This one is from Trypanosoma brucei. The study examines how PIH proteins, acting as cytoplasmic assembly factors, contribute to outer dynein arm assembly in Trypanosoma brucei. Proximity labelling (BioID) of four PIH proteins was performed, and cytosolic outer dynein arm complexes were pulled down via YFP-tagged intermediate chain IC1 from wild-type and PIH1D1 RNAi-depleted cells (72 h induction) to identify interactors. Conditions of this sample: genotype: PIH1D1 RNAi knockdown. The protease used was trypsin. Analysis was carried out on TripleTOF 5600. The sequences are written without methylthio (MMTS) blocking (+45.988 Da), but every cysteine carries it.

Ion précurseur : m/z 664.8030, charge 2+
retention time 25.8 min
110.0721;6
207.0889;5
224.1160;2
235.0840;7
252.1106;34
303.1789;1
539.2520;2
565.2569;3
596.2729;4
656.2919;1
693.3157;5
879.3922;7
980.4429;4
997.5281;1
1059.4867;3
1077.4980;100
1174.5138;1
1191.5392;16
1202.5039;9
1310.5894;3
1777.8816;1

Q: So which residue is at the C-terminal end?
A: Arginine (R).

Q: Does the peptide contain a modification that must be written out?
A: No reportable modification.

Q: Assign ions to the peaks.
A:
  303.1789 y3+ +AGR
  565.2569 y5+ +CI
  693.3157 y6+ +Q
  879.3922 y7+ +W
  980.4429 y8+ +T
  1077.4980 y9+ +P
  539.2520 y9++
  1191.5392 y10+ +N
  596.2729 y10++
  252.1106 b2+ +HN
  1059.4867 y9-H2O+
  1174.5138 y10-NH3+
  235.0840 b2-NH3+
  224.1160 a2+
  656.2919 precursor-NH3++
  110.0721 H immonium

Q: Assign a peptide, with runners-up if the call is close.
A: HNPTWQCIAGR (99%)

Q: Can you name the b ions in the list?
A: b2.

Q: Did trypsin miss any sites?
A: No missed cleavages.

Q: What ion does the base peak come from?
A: m/z 1077.4980 is assigned as y9+, that is, the last 9 residues (PTWQCIAGR), charge 1+.